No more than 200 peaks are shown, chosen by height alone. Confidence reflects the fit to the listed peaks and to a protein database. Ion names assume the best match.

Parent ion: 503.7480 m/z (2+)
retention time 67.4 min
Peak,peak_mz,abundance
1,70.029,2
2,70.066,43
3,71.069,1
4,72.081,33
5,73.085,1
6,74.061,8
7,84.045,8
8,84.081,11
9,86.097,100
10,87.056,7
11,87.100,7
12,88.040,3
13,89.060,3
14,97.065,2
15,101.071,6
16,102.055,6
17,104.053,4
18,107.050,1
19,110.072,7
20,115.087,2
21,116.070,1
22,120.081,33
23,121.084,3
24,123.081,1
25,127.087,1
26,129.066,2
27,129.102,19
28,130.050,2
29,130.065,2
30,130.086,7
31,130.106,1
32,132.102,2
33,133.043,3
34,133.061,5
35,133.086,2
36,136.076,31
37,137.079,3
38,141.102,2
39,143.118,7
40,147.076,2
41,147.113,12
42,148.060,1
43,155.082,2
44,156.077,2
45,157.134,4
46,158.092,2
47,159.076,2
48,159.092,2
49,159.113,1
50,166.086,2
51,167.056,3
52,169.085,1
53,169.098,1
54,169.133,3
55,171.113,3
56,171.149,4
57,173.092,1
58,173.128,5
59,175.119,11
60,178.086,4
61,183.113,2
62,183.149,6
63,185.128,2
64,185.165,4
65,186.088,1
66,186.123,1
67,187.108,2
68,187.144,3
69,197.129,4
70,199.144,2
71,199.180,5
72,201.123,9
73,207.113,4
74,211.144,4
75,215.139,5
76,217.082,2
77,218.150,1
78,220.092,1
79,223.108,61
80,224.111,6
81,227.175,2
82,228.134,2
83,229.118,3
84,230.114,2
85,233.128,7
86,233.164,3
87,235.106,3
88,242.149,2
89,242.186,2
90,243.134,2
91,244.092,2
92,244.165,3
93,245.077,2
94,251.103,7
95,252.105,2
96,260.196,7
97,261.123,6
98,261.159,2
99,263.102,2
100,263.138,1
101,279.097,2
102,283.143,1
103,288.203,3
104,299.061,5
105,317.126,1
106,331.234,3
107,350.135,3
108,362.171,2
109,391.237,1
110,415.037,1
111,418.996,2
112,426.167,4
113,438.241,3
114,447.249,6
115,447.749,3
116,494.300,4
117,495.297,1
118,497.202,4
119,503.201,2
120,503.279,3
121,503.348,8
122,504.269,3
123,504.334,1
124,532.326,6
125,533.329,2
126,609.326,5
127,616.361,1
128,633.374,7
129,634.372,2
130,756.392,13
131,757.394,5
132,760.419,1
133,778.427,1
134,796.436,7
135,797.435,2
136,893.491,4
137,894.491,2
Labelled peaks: 86.10 -> imm(L/I); 223.11 -> a2; 120.08 -> imm(F); 136.08 -> imm(Y); 129.10 -> y1-H2O; 756.39 -> y6; 147.11 -> y1; 84.08 -> imm(K-NH3); 260.20 -> y2; 251.10 -> b2; 130.09 -> y1-NH3; 87.10 -> imm(L/I) M+1; 224.11 -> a2 M+1; 757.39 -> y6 M+1; 609.33 -> y5; 494.30 -> y4; 497.20 -> int. FDYA; 426.17 -> int. YFD; 207.11 -> int. YA-CO; 157.13 -> int. AL-CO; 350.14 -> int. DYA; 121.08 -> imm(F) M+1; 331.23 -> y3; 235.11 -> int. YA; 137.08 -> imm(Y) M+1; 88.04 -> imm(D); 185.13 -> int. AL; 279.10 -> int. DY; 242.19 -> y2-H2O; 263.10 -> int. FD; 252.11 -> b2 M+1
Leading candidate: SYFDYALK - 0.99
Modified residues: none; Monoisotopic mass: 1005.4807 Da; Precursor error: +0.7 ppm; Explained intensity: 49%; Cleavages seen: 6 of 7; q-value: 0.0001; Taxon: Giardia intestinalis; Measured neutral mass: 1005.481 Da; Residues the ladder does not order: S1-Y2
Apparently also in the isolation window: IPYTPFIR (2+, m/z 503.79): 175.12 -> y1; 211.14 -> b2; 288.20 -> y2; 532.33 -> y4; 633.37 -> y5; 796.44 -> y6; 893.49 -> y7

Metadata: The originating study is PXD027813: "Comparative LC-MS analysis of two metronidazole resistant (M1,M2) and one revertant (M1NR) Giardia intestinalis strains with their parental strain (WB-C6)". The material is from Giardia lamblia ATCC 50803. The sample: material: trophozoite cells; medium: TYI-S-33; strain: WB-C6; genotype: parental, metronidazole sensitive. Digestion enzyme: trypsin. Fragmentation was carried out by HCD, with Q Exactive Plus as the instrument.